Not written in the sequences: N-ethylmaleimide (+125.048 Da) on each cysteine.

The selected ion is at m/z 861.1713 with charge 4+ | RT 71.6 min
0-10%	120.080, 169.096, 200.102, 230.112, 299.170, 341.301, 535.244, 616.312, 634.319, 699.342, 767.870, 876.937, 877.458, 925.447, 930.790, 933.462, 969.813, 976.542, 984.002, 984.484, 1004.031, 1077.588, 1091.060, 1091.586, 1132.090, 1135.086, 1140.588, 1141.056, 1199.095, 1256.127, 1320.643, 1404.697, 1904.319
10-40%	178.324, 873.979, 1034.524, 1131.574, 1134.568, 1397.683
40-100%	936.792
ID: GFTQTVPAENESLTTIAFHPTENYFATGNRK - 90%
Modifications: none | Chemical formula: C153H229N41O50 | Calculated monoisotopic mass: 3440.6637 Da | Matched intensity: 66% | Bonds covered: 13 of 30 | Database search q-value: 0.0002 | Measured neutral mass: 3440.656 Da
Matched peaks:
- 120.080: Imm-F
- 169.096: int PA
- 230.112: int TQ
- 535.244: b(5)
- 616.312: b(6)-H2O
- 634.319: b(6)
- 699.342: y(12)^2
- 767.870: y(13)^2
- 876.937: y(15)^2
- 933.462: y(16)^2
- 936.792: y(25)^3
- 969.813: y(26)^3
- 984.002: y(17)^2
- 1034.524: y(18)^2
- 1091.060: y(19)^2
- 1134.568: y(20)^2
- 1199.095: y(21)^2
- 1256.127: y(22)^2
- 1320.643: y(23)^2
- 1397.683: y(12)
- 1404.697: y(25)^2

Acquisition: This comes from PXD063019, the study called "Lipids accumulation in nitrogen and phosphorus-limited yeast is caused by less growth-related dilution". Organisms in this study: Yarrowia lipolytica and Rhodotorula toruloides. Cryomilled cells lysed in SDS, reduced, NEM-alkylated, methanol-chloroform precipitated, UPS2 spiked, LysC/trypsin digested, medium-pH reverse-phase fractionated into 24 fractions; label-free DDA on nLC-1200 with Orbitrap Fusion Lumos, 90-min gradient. Sample details: strain: IFO0880; material: cells; method: label-free data-dependent acquisition, Orbitrap Fusion Lumos. Proteolytic enzyme: trypsin. The spectra were recorded with HCD fragmentation.